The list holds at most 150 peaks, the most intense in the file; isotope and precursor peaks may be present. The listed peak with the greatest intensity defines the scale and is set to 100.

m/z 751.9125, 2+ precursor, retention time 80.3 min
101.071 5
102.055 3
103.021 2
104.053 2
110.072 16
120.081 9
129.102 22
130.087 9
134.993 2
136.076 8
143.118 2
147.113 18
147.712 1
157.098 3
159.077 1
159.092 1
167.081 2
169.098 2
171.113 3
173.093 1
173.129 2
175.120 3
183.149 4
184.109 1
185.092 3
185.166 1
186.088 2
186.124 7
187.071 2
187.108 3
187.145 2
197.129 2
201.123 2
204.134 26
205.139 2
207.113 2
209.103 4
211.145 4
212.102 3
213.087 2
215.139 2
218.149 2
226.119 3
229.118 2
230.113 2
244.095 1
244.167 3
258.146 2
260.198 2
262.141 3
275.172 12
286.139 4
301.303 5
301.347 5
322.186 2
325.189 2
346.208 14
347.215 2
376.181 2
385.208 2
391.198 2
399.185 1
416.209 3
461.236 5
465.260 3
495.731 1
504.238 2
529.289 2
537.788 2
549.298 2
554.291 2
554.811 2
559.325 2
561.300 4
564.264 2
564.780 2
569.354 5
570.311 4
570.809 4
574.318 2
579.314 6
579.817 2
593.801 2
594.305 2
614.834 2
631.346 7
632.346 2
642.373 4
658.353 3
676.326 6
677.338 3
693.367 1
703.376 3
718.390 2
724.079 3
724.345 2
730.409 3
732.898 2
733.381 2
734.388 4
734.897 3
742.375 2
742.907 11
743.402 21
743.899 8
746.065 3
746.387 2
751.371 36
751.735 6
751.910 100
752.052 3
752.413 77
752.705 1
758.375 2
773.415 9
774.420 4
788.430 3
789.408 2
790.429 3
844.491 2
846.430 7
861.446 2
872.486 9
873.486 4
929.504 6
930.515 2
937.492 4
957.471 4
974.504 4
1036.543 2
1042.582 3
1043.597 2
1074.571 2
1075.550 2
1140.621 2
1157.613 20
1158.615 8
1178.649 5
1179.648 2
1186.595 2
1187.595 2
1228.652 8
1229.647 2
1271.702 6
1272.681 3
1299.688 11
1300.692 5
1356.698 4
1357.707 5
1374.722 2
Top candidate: QMRILMVGLDAAGK
Conf.: 99%
PTMs: none
Precursor error: -0.3 ppm
Observed mass: 1501.810 Da
Fragment ions: 101.07 -> a1, 104.05 -> imm M, 129.10 -> y1-H2O, 130.09 -> y1-NH3, 143.12 -> internal GL-CO, 147.11 -> y1, 157.10 -> internal VG, 159.08 -> internal DA-CO, 171.11 -> internal GL, 186.12 -> y2-H2O, 187.07 -> internal DA, 187.11 -> y2-NH3, 201.12 -> internal LD-CO, 204.13 -> y2, 205.14 -> y2 isotope, 229.12 -> internal LD, 258.15 -> y3-NH3, 275.17 -> y3, 286.14 -> internal GLD, 346.21 -> y4, 385.21 -> internal VGLD, 399.19 -> b3-NH3, 416.21 -> b3, 461.24 -> y5, 465.26 -> b8 2+, 529.29 -> b4, 570.31 -> b10-H2O 2+, 570.81 -> b10-NH3 2+, 574.32 -> y6, 579.31 -> b10 2+, 579.82 -> b10 2+ isotope, 614.83 -> b11 2+, 631.35 -> y7, 632.35 -> y7 isotope, 642.37 -> b5, 730.41 -> y8, 742.91 -> parent-H2O 2+, 743.40 -> parent-NH3 2+, 743.90 -> parent-NH3 2+ isotope, 751.91 -> parent 2+, 752.41 -> parent 2+ isotope, 773.42 -> b6, 774.42 -> b6 isotope, 844.49 -> a7, 861.45 -> y9, 872.49 -> b7, 873.49 -> b7 isotope, 929.50 -> b8, 930.52 -> b8 isotope, 1042.58 -> b9, 1157.61 -> b10, 1158.62 -> b10 isotope, 1228.65 -> b11, 1229.65 -> b11 isotope, 1271.70 -> a12, 1299.69 -> b12, 1300.69 -> b12 isotope, 1356.70 -> b13, 1357.71 -> b13 isotope
Probable second peptide in the scan: IRWLPQQNAAHFLLSTNDK (3+, m/z 751.40): 262.14 -> y2, 376.18 -> y3, 564.26 -> y5, 569.35 -> b4, 790.43 -> y7, 937.49 -> y8, 1178.65 -> b10

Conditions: Origin (species): Mus musculus. The sample: strain: C57BL/10J; extract: SDS lysate, MED FASP LysC and trypsin digest. The digestion used trypsin. Fragmentation: HCD; instrument: Q Exactive HF.